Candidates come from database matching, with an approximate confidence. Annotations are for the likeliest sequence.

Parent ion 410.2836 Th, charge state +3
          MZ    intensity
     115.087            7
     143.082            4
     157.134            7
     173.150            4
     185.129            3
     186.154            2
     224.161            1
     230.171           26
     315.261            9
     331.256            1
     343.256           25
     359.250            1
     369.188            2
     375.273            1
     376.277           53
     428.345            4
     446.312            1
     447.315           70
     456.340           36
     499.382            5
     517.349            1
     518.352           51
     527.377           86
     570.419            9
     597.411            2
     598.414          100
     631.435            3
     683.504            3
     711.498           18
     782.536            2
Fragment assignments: int. AA-CO (115.087); int. AA (143.082); int. LA-CO (157.134); int. LA (185.129); y2²⁺ (224.161); whole tag (230.171); a1 (315.261); b1 (343.256); y1-NH3 (359.250); y1 (376.277); a2 (428.345); y2 (447.315); b2 (456.340); a3 (499.382); y3 (518.352); b3 (527.377); a4 (570.419); b4 (598.414); y4 (631.435); a5 (683.504); b5 (711.498); b6 (782.536)
ID: [TMT6plex]-LLAALAAK[TMT6plex] [0.99]
Mods: a TMT 6/10/11-plex tag on the N-terminus and a TMT 6/10/11-plex tag on K8; Molecular formula: C52[13C]8H107N11[15N]2O13; Monoisotopic mass: 1227.8320 Da; Precursor error: -2.5 ppm; Matched intensity: 97%; Bond coverage: 7 of 7; From protein: Large ribosomal subunit protein uL10 (rplJ, Q0K604); Neutral mass: 1227.829 Da

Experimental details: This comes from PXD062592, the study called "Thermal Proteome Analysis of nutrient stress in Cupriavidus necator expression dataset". Sample organism: Cupriavidus necator H16. Experimental condition: strain: H16; material: cells. Proteins were cut into peptides with trypsin. The instrument was Q Exactive. These are deconvoluted peaks, so an ion of higher charge, the precursor included, can appear at its 1+ m/z.